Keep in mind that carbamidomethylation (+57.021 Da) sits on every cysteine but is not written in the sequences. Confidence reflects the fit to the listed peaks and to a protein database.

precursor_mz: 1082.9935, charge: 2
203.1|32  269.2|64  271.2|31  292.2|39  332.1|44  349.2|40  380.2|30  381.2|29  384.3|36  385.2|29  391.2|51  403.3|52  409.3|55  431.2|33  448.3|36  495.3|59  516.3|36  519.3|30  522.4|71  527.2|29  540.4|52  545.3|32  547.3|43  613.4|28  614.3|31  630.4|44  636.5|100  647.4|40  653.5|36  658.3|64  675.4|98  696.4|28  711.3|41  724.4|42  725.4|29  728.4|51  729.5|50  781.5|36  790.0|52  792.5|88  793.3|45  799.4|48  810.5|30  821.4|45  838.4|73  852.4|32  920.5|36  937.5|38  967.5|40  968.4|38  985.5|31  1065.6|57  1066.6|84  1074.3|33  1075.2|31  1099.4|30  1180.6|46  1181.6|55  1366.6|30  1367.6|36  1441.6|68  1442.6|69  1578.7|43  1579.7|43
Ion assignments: y2 269.2; y4 527.2; y5 614.3; y6 728.4; y7 799.4; y8 985.5; y9 1099.4; y13 1441.6; y14 1578.7; y14^2 790.0; b2 203.1; b3 332.1; b4 403.3; b5 516.3; b7 724.4; b8 781.5; b9 852.4; b10 967.5; b11 1066.6; b12 1180.6; b13 1366.6; a7 696.4; precursor-H2O^2 1074.3; y13+i 1442.6; y14+i 1579.7
Proposed sequence: MAEALAHGADVNWANSEENK[Label:13C(6)15N(2)] (high, 99%)
PTMs: a heavy SILAC label on K20; Molecular formula: C84[13C]6H137N25[15N]2O33S; Precursor error: -0.5 ppm; Matched intensity: 38%; Bond coverage: 16 of 19; Neutral mass: 2163.972 Da; Order not shown by the fragments: M1-A2, N19-K20

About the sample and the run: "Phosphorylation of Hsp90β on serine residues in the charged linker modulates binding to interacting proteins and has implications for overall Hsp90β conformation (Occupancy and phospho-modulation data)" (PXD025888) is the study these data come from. Source species: Homo sapiens. Measured on Orbitrap Fusion. Fragments were measured at unit resolution, so match them within 0.5 m/z.